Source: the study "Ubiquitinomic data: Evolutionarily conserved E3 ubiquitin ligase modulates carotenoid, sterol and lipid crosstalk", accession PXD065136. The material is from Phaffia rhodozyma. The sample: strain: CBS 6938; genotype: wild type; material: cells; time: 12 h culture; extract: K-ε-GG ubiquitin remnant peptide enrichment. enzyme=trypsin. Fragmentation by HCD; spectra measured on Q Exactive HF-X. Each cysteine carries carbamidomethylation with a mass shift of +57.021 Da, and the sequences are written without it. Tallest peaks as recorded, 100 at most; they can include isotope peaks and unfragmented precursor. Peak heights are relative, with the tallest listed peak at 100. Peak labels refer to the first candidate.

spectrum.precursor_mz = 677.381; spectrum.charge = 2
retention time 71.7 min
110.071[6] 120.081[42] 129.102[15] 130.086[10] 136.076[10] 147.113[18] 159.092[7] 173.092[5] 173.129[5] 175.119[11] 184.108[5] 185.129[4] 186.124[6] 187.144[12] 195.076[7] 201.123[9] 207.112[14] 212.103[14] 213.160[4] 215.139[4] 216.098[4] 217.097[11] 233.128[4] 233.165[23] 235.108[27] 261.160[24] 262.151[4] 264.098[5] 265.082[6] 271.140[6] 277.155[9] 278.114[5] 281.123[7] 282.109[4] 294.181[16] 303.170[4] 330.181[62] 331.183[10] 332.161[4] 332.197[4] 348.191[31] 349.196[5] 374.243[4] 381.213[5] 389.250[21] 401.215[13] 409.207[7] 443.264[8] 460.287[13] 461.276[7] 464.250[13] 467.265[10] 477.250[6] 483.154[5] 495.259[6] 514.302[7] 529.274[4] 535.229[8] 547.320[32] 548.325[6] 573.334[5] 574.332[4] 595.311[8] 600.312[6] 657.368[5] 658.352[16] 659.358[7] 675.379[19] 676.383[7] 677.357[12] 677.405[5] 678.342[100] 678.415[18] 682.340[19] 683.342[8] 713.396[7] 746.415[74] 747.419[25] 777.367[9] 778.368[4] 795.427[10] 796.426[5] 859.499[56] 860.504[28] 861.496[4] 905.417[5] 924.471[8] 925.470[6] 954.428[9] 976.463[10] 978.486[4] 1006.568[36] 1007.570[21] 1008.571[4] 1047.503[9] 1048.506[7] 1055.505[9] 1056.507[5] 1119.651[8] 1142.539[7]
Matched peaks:
147.113 y1
389.250 y2
460.287 y3
547.320 y4
675.379 y5
746.415 y6
859.499 y7
1006.568 y8
1119.651 y9
235.108 b2
348.191 b3
495.259 b4
129.102 y1-H2O
130.086 y1-NH3
443.264 y3-NH3
657.368 y5-H2O
658.352 y5-NH3
217.097 b2-H2O
330.181 b3-H2O
477.250 b4-H2O
207.112 a2
467.265 a4
173.129 internal-SL-CO
185.129 internal-LA
201.123 internal-SL
216.098 internal-QS
233.165 internal-LF-CO
261.160 internal-LF
332.197 internal-FLA
374.243 internal-LFL
401.215 internal-SAK[GG]
461.276 internal-SLFL
529.274 internal-QSAK[GG]
120.081 imm F
331.183 b3-H2O isotope
349.196 b3 isotope
548.325 y4 isotope
659.358 y5-NH3 isotope
676.383 y5 isotope
747.419 y6 isotope
860.504 y7 isotope
1007.570 y8 isotope
1008.571 y8 2nd isotope
Candidate: FSLFLAQSAK[GG]K (prob. 99%)
PTMs: a diglycine remnant of ubiquitin on K10
Chemical formula: C63H100N16O17
Monoisotopic mass: 1352.7452 Da
Intensity explained: 60%
Protein: Small ribosomal subunit protein uS5 (rps2, Q9C1U8)
Location: 250-260
Organism: Phaffia rhodozyma